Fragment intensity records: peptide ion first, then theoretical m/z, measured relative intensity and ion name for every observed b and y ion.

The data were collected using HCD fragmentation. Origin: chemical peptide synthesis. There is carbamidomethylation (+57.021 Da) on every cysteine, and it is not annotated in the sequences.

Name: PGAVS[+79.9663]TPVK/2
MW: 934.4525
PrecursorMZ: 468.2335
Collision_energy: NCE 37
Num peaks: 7
147.113 949 y1
155.081 709 b2
226.119 549 b3
246.181 140 y2
325.187 240 b4
343.234 999 y3
444.282 110 y4

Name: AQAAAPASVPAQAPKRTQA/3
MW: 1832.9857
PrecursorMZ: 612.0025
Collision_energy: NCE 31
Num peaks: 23
200.103 410 b2
271.140 320 b3
302.182 30 y5++
342.177 170 b4
413.214 100 b5
475.262 30 y4
534.301 280 y10++
583.836 50 y11++
627.352 80 y12++
662.870 50 y13++
700.410 90 y6
711.397 999 y14++
746.915 230 y15++
767.405 10 b9
771.447 50 y7
782.434 110 y16++
808.947 20 b17++
817.952 230 y17++
899.506 30 y8
970.543 20 y9
1067.596 539 y10
1166.664 20 y11
1253.696 20 y12

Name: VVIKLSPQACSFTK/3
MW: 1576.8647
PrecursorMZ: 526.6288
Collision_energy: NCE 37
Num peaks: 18
147.113 390 y1
199.144 799 b2
248.160 500 y2
312.228 30 b3
395.229 250 y3
469.724 100 y8++
482.261 450 y4
553.407 90 b5
633.829 290 y11++
640.439 370 b6
642.292 609 y5
690.371 90 y12++
713.329 999 y6
841.387 220 y7
938.440 929 y8
1025.472 639 y9
1138.556 579 y10
1266.651 90 y11

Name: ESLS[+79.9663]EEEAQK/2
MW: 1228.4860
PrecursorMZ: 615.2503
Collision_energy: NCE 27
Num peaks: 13
147.113 629 y1
217.082 240 b2
275.171 280 y2
330.166 60 b3
346.208 579 y3
475.251 579 y4
507.213 200 y8++
550.729 120 y9++
604.294 999 y5
733.336 320 y6
900.335 779 y7
1013.419 100 y8
1100.451 70 y9

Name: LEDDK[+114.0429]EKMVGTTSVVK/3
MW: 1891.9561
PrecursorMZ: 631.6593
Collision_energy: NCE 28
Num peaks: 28
147.113 70 y1
173.128 10 y3++
243.134 250 b2
246.181 70 y2
358.161 30 b3
395.737 10 y8++
432.282 10 y4
473.188 40 b4
486.735 20 b7++
525.305 30 y10++
533.329 20 y5
552.255 80 b8++
589.826 10 y11++
601.790 60 b9++
630.300 20 b10++
634.377 30 y6
691.398 370 y7
710.895 90 y12++
715.326 20 b5
768.409 140 y13++
790.467 170 y8
825.922 999 y14++
844.368 50 b6
890.443 549 y15++
921.507 80 y9
972.463 20 b7
1049.602 30 y10
1103.504 30 b8

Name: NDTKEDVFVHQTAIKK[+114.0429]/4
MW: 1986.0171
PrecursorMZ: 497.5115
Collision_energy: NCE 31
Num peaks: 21
131.081 40 y1++
261.156 110 y1
389.251 350 y2
395.896 50 y9+++
459.220 130 b4
470.272 579 y7++
502.335 270 y3
519.806 360 y8++
573.372 120 y4
586.656 50 y14+++
588.262 70 b5
593.341 999 y9++
624.999 160 y15+++
642.875 260 y10++
674.420 220 y5
700.388 310 y11++
703.289 230 b6
764.910 160 y12++
802.478 170 y6
939.537 150 y7
1038.605 50 y8

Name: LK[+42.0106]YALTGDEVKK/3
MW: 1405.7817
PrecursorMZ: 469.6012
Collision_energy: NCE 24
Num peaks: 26
147.113 110 y1
252.163 20 y4++
275.208 90 y2
284.197 539 b2
309.676 70 y5++
316.194 10 b5++
338.187 250 y6++
366.718 70 b6++
374.276 100 y3
388.711 470 y7++
445.253 140 y8++
447.260 230 b3
480.772 130 y9++
503.319 120 y4
518.297 679 b4
562.303 999 y10++
618.346 180 y5
631.381 380 b5
647.356 549 y11++
675.367 839 y6
732.429 30 b6
776.415 619 y7
889.499 150 y8
904.477 10 b8
960.536 80 y9
1033.520 10 b9

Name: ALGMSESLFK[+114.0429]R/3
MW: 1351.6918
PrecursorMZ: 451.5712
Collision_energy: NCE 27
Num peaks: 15
175.119 280 y1
185.128 310 b2
242.150 270 b3
282.666 50 y3++
382.724 70 y5++
417.257 280 y2
490.762 250 y7++
556.282 150 y8++
564.325 999 y3
584.793 310 y9++
641.335 80 y10++
677.409 350 y4
764.441 659 y5
893.484 250 y6
980.516 470 y7